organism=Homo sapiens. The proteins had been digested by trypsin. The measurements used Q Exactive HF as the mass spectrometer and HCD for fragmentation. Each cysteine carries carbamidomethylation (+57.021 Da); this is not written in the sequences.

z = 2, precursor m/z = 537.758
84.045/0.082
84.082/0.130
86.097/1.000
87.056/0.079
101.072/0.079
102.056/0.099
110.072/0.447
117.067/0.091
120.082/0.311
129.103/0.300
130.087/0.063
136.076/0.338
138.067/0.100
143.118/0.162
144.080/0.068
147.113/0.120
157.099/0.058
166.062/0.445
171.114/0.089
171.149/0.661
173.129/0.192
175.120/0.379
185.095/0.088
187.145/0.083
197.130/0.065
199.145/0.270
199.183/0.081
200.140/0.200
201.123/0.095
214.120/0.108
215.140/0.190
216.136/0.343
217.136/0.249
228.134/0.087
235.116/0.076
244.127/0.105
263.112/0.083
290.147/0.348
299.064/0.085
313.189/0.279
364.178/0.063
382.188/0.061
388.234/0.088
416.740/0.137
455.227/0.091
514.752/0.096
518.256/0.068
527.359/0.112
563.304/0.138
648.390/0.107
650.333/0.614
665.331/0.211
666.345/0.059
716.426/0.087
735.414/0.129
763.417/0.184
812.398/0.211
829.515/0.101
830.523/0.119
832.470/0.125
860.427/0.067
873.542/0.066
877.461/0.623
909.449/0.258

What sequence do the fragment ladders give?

From precursor m/z 537.758 and charge 2+, the neutral mass comes to 1073.501 Da.

Here is the y series, read from the C-terminus and starting from water plus a proton (19.018):
y1 175.120: +156.102 = R
y2 290.147: +115.027 = D
y4 518.256: +228.109 = a gap (could be D + L/I, or E + V, or M + P, in either order)
y5 665.331: +147.075 = F
y6 812.398: +147.067 = F
y7 909.449: +97.051 = P
What is left from the last y ion to MH+: 165.06 = H with the terminal +27.99

From the N-terminus, the b series, with one proton (1.007) as its origin:
b1 166.062: +165.055 = H with the terminal +27.99
b2 263.112: +97.050 = P

Together the steps give [Formyl]-HPFF[gap 228.109]DR, with each open stretch written as its mass.

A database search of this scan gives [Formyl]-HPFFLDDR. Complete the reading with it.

Gap 228.109 -> LD (228.111)
The peptide's calculated mass is 1073.493 Da.

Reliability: 85%
Fragment ions: 86.097 immonium L/I, 110.072 immonium H, 120.082 immonium F, 138.067 a1, 166.062 b1, 175.120 y1, 263.112 b2, 290.147 y2, 382.188 a3, 455.227 y7++, 518.256 y4, 665.331 y5, 812.398 y6, 909.449 y7